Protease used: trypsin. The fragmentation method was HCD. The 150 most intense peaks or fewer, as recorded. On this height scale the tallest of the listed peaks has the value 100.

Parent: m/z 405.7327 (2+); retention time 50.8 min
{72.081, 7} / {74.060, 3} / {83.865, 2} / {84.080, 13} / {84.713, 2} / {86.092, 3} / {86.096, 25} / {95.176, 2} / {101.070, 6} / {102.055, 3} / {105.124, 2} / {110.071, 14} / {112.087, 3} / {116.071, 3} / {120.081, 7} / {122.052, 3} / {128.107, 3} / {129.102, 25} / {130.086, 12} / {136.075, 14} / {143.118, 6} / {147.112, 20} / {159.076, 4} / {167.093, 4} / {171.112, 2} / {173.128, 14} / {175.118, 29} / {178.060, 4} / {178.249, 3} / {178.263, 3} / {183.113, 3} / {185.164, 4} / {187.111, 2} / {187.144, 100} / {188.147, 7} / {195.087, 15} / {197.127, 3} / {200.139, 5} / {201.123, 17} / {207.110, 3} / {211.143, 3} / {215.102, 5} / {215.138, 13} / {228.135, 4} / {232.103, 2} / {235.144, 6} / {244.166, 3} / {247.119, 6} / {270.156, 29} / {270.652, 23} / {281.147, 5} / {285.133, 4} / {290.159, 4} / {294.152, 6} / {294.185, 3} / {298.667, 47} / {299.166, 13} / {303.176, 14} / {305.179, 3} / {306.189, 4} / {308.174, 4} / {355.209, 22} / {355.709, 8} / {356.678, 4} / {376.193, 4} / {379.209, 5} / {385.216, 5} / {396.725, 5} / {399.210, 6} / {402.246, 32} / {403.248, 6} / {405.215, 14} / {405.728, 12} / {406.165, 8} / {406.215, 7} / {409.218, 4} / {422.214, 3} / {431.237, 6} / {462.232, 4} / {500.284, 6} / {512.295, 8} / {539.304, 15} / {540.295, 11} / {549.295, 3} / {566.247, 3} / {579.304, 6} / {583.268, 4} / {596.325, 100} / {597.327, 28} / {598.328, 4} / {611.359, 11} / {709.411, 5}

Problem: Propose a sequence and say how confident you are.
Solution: TLGHVQR
Estimated confidence: confident

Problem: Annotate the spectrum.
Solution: 72.081 imm. V; 74.060 a1; 86.096 imm. L/I; 101.070 imm. Q; 110.071 imm. H; 112.087 imm. R-17; 143.118 int LG-28; 167.093 int GH-28; 171.112 int LG; 175.118 y1; 187.144 a2; 188.147 a2 iso1; 195.087 int GH; 197.127 b2-18; 200.139 int VQ-28; 215.138 b2; 228.135 int VQ; 244.166 a3; 270.156 y4^2+; 298.667 y5^2+; 299.166 y5^2+ iso1; 303.176 y2; 308.174 int LGH; 355.209 y6^2+; 355.709 y6^2+ iso1; 385.216 y3-17; 396.725 p-18^2+; 402.246 y3; 403.248 y3 iso1; 409.218 b4; 422.214 int GHVQ; 539.304 y4; 579.304 y5-17; 596.325 y5; 597.327 y5 iso1; 598.328 y5 iso2; 709.411 y6

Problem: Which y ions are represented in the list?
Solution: y1, y2, y3, y4, y5 and y6.